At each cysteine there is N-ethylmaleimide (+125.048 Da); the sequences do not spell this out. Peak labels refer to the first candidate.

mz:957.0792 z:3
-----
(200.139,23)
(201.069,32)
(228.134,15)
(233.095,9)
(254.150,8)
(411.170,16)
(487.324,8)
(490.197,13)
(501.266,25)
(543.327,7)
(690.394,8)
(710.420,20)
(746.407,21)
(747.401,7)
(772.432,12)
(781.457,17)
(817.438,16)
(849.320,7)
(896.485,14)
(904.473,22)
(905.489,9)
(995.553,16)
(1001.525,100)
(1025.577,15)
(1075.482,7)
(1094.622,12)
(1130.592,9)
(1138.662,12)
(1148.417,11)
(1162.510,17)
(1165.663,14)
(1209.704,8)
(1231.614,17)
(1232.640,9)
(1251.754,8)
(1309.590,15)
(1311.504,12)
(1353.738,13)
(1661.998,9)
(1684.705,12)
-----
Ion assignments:
y5: 487.324
y8 +GSD: 746.407
y9 +A: 817.438
y10 +S: 904.473
y11 +P: 1001.525
y11^2: 501.266
y13 +TE: 1231.614
b2 +MT: 233.095
b4 +EQ: 490.197
b9: 1148.417
internal VAG: 228.134
Best candidate: MTEQPMMCAYCVTEPSAGSDVAGIK, probable
Mods: only the fixed ones
Calculated mass: 2868.2148 Da
Precursor mass error: +0.3 ppm
Bond coverage: 9 of 24
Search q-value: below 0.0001
Source protein: Medium-chain specific acyl-CoA dehydrogenase, mitochondrial (Acadm, P08503)
Measured neutral mass: 2868.216 Da

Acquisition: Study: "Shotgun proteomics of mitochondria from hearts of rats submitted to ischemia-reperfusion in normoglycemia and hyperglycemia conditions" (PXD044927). The sample comes from Rattus norvegicus. Sample conditions: material: cardiac mitochondria; treatment: ex vivo ischemia-reperfusion; medium: hyperglycemic Krebs-Henseleit buffer. Cleavage enzyme: trypsin. Data acquired on Q Exactive HF.